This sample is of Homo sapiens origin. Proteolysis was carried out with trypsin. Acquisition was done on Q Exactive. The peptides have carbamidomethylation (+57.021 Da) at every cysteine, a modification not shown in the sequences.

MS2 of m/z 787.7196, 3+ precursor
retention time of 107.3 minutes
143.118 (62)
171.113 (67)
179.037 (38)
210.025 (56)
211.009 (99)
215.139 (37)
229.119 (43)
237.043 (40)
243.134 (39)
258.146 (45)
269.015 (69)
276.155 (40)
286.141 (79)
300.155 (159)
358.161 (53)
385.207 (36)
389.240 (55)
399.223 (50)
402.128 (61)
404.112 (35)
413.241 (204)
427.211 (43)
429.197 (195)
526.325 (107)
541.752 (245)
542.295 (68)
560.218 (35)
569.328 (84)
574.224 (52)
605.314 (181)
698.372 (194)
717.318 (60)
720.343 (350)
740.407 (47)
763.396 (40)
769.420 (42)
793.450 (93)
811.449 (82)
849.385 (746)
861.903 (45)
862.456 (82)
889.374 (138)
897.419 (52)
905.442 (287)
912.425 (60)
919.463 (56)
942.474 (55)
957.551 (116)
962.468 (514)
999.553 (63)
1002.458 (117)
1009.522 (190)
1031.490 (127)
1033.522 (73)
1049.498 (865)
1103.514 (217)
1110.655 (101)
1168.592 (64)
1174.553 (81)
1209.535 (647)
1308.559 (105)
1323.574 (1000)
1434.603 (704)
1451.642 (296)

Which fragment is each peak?
a2+ 143.118 | b2+ 171.113 | internal-EL-CO 215.139 | internal-VE 229.119 | internal-EL 243.134 | y2-H2O+ 258.146 | y2+ 276.155 | internal-LGD 286.141 | b3+ 300.155 | internal-LED 358.161 | internal-GDIV 385.207 | y3+ 389.240 | internal-LLGD 399.223 | b4+ 413.241 | b5+ 526.325 | y5+ 605.314 | b7+ 698.372 | y12-H2O++ 717.318 | y6+ 720.343 | b8-H2O+ 793.450 | b8+ 811.449 | y7+ 849.385 | y8+ 962.468 | y9+ 1049.498 | y10+ 1209.535 | y11+ 1323.574 | y12-NH3+ 1434.603 | y12+ 1451.642

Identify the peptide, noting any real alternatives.
#1 AVELLGDIVQNCSLEDSQ(+0.98)IEK - strong, 95%

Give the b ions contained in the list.
b2, b3, b4, b5, b7 and b8.

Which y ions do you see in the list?
y2, y3, y5, y6, y7, y8, y9, y10, y11 and y12.